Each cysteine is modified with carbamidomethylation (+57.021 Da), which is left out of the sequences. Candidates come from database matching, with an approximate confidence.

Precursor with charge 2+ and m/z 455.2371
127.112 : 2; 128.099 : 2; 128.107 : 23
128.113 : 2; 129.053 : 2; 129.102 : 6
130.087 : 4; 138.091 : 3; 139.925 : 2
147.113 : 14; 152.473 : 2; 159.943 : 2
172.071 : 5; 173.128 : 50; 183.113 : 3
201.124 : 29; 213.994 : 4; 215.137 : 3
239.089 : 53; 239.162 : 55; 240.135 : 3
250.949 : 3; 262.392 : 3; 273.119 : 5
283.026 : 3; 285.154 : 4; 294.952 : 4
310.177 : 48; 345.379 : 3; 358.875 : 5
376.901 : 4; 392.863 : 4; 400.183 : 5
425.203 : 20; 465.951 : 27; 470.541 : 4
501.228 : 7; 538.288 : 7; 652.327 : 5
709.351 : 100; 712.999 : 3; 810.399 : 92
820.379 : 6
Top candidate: VTGNLDYK
Match probability: 99%
Modifications: none; Formula: C40H64N10O14; Error: -0.8 ppm; Share of listed intensity explained: 63%; Cleavages seen: 7 of 7; Source protein: Myosin regulatory light chain 2, ventricular/cardiac muscle isoform (MYL2, P10916); Protein positions: 146-153; Organism: Homo sapiens; Precursor neutral mass: 908.460 Da
Annotation: 147.11 [y1]; 310.18 [y2]; 425.20 [y3]; 538.29 [y4]; 652.33 [y5]; 709.35 [y6]; 810.40 [y7]; 201.12 [b2]; 129.10 [y1-H2O]; 130.09 [y1-NH3]; 183.11 [b2-H2O]; 240.14 [b3-H2O]; 173.13 [a2]; 172.07 [internal GN]; 273.12 [internal TGN]; 285.15 [internal GNL]; 400.18 [internal GNLD]

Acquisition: The origin of the sample is Homo sapiens. Fragmentation by HCD.